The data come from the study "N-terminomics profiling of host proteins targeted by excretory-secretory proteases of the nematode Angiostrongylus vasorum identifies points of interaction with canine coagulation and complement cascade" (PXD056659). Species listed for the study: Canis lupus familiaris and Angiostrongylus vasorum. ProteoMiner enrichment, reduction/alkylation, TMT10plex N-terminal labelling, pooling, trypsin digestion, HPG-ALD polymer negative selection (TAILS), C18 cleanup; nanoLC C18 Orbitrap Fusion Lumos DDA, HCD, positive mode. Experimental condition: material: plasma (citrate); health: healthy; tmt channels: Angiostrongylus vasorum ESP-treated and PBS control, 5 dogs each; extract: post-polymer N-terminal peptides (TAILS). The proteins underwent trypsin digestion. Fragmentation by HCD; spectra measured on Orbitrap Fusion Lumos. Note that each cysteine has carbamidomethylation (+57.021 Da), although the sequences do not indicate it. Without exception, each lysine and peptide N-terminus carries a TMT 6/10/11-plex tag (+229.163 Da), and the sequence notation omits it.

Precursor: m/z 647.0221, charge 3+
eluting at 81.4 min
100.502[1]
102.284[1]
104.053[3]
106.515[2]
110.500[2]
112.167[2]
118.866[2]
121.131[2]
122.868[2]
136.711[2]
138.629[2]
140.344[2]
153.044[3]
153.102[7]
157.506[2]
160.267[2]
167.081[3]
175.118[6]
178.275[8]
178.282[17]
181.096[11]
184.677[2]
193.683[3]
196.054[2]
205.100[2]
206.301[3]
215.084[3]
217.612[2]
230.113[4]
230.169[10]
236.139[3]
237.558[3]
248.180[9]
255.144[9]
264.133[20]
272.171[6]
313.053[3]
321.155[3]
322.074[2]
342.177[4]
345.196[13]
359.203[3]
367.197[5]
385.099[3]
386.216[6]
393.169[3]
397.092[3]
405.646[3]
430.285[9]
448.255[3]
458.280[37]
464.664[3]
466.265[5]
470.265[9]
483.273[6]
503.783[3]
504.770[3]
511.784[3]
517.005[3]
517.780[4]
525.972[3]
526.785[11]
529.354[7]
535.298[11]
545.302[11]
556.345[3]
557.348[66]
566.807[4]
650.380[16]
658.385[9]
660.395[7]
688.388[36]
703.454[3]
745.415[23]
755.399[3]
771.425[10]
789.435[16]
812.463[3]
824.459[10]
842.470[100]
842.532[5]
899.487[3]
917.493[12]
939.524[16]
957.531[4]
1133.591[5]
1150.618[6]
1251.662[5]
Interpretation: DIVMTQT[Dehydrated]PPSLSVSPR
Estimated probability: 0.90
Chemical formula: C82[13C]4H144N21[15N]O26S
Calculated monoisotopic mass: 1938.0447 Da
Mass error: -0.1 ppm
Intensity explained: 68%
Bond coverage: 14 of 15
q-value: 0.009
Observed mass: 1938.044 Da
Peaks accounted for:
  104.053 immonium M
  153.102 internal T[Dehydrated]P-CO
  175.118 y1
  181.096 internal T[Dehydrated]P
  230.113 internal TQ
  230.169 tag ion
  255.144 y2-NH3
  272.171 y2
  342.177 y3-NH3
  345.196 b1
  359.203 y3
  430.285 a2
  458.280 b2
  470.265 y9++
  511.784 y10++
  529.354 a3
  545.302 y5
  557.348 b3
  566.807 y11-H2O++
  658.385 y6
  660.395 a4
  688.388 b4
  745.415 y7
  771.425 b5-H2O
  789.435 b5
  824.459 y8-H2O
  842.470 y8
  899.487 b6-H2O
  917.493 b6
  939.524 y9
  1133.591 y11-NH3
  1150.618 y11
  1251.662 y12